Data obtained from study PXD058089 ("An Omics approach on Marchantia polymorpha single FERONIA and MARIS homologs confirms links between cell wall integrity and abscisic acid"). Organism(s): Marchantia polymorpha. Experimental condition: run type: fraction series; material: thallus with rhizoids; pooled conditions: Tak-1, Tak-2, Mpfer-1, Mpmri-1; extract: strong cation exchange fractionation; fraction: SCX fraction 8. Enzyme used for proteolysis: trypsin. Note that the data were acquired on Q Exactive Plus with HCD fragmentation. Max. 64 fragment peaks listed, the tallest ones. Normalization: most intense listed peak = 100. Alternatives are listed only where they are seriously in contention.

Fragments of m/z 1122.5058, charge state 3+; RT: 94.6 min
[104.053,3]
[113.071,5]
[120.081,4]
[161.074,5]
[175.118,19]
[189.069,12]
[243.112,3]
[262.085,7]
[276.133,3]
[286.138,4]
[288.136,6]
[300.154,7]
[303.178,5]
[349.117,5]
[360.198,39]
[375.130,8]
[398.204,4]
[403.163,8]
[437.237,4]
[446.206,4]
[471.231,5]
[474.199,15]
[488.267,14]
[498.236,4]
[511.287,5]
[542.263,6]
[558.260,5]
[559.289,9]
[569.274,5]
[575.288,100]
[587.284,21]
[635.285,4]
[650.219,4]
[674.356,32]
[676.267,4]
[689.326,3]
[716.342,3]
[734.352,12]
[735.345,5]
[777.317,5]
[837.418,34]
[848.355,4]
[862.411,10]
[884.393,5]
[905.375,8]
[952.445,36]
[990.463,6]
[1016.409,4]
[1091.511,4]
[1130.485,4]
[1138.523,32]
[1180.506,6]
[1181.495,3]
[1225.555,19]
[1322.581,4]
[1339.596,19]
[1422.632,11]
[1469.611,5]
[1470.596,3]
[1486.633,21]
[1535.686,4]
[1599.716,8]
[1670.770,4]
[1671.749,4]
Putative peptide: GMVDALFQGATGM[+15.9949]GTQNAIM[+15.9949]NSWDYVSQGQR
Assignment confidence: 99%
Other possibilities: none close
PTMs: oxidation on M13 and oxidation on M20 | Formula: C141H217N41O49S3 | Theoretical neutral mass: 3364.4911 Da | Mass error: +1.3 ppm | Backbone bonds with an ion: 21 of 30
Ions assigned:
[104.053,3] "immonium M"
[113.071,5] "unassigned"
[120.081,4] "immonium F"
[161.074,5] "a2"
[175.118,19] "y1"
[189.069,12] "b2"
[243.112,3] "unassigned"
[262.085,7] "internal M[+15.9949]N"
[276.133,3] "internal FQ"
[286.138,4] "internal VDA"
[288.136,6] "b3"
[300.154,7] "internal DAL"
[303.178,5] "y2"
[349.117,5] "internal M[+15.9949]NS"
[360.198,39] "y3"
[375.130,8] "unassigned"
[398.204,4] "unassigned"
[403.163,8] "b4"
[437.237,4] "unassigned"
[446.206,4] "a5"
[471.231,5] "y4-NH3"
[474.199,15] "b5"
[488.267,14] "unassigned"
[498.236,4] "unassigned"
[511.287,5] "unassigned"
[542.263,6] "unassigned"
[558.260,5] "y5-NH3"
[559.289,9] "a6"
[569.274,5] "b6-H2O"
[575.288,100] "y5"
[587.284,21] "b6"
[635.285,4] "unassigned"
[650.219,4] "unassigned"
[674.356,32] "y6"
[676.267,4] "unassigned"
[689.326,3] "unassigned"
[716.342,3] "b7-H2O"
[734.352,12] "b7"
[735.345,5] "unassigned"
[777.317,5] "unassigned"
[837.418,34] "y7"
[848.355,4] "unassigned"
[862.411,10] "b8"
[884.393,5] "y15-NH3^2"
[905.375,8] "unassigned"
[952.445,36] "y8"
[990.463,6] "b10"
[1016.409,4] "unassigned"
[1091.511,4] "b11"
[1130.485,4] "unassigned"
[1138.523,32] "y9"
[1180.506,6] "unassigned"
[1181.495,3] "unassigned"
[1225.555,19] "y10"
[1322.581,4] "y11-NH3"
[1339.596,19] "y11"
[1422.632,11] "y12-CH4SO"
[1469.611,5] "y12-NH3"
[1470.596,3] "unassigned"
[1486.633,21] "y12"
[1535.686,4] "unassigned"
[1599.716,8] "y13"
[1670.770,4] "unassigned"
[1671.749,4] "unassigned"